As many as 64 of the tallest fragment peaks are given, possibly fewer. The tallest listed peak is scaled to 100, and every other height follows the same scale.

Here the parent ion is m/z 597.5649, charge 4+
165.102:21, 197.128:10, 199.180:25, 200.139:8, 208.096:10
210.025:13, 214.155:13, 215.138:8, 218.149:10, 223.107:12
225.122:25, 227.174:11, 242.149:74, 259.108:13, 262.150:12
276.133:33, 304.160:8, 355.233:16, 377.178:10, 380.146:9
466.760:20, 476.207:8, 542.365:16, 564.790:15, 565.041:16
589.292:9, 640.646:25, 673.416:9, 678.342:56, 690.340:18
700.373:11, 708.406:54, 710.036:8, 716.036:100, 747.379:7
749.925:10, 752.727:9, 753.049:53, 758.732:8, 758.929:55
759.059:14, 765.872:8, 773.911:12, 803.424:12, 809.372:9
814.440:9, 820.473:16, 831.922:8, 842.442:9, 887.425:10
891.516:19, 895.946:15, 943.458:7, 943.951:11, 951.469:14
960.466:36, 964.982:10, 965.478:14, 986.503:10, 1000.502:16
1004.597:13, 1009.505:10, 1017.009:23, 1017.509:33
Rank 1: IQLLEEDLERSEERLGSATAK (fairly confident, 90%)
Mods: none
Mass error: -1.5 ppm
Matched intensity: 44%
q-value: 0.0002
Precursor neutral mass: 2386.230 Da
What each peak is: 218.149: y2+ | 466.760: y9++ | 773.911: y14++ | 895.946: y16++ | 960.466: y17++ | 640.646: y17+++ | 1017.009: y18++ | 678.342: y18+++ | 716.036: y19+++ | 242.149: b2+ | 355.233: b3+ | 200.139: y2-H2O+ | 887.425: y16-NH3++ | 951.469: y17-H2O++ | 225.122: b2-NH3+ | 214.155: a2+ | 199.180: internal LL-CO | 227.174: internal LL | 1017.509: y18++ isotope

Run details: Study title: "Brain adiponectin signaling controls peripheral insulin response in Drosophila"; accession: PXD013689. The sample derives from Drosophila melanogaster. The sample: material: whole larvae lysate; extract: anti-Myc immunoprecipitation. For digestion, trypsin was used. Analysis was carried out on Q Exactive.